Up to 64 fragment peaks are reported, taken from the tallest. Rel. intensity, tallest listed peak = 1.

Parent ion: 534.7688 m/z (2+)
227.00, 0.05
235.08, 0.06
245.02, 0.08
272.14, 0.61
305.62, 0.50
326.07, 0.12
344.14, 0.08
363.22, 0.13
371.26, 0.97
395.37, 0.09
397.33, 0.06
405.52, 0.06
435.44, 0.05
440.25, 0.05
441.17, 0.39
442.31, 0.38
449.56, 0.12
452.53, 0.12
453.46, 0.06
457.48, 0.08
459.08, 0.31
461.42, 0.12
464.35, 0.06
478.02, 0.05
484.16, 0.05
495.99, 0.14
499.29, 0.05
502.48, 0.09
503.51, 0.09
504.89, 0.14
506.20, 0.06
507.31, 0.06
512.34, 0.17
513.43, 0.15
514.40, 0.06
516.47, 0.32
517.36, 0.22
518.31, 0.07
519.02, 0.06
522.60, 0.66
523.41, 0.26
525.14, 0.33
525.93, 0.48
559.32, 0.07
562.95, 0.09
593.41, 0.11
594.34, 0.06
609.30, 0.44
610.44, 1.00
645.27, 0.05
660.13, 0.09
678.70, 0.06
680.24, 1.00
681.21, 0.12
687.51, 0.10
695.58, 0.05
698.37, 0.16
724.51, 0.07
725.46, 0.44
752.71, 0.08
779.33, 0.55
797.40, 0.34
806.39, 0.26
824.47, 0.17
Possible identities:
1. EDVDPAAVPR	0.99
Precursor error: -1.6 ppm | Share of listed intensity explained: 51% | Bonds covered: 6 of 9 | Measured neutral mass: 1067.523 Da | Termini: one end was not made by the enzyme | Order not fixed by the main ion series: E1-D2, P5-A6, P9-R10
Assigned peaks: 610.44 y6, 371.26 y3, 272.14 y2, 305.62 y6^2, 525.93 prec-18^2, 725.46 y7, 609.30 b6-18, 441.17 b4-18, 442.31 y4, 797.40 b8, 459.08 b4, 824.47 y8, 698.37 b7, 363.22 y7^2, 326.07 b3-18, 593.41 y6-17, 245.02 b2, 344.14 b3, 594.34 y6-17 M+1, 227.00 b2-18

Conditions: The proteins underwent trypsin digestion. Which instrument and fragmentation? LTQ Orbitrap Velos and CID. Fragment tolerance: 0.5 m/z.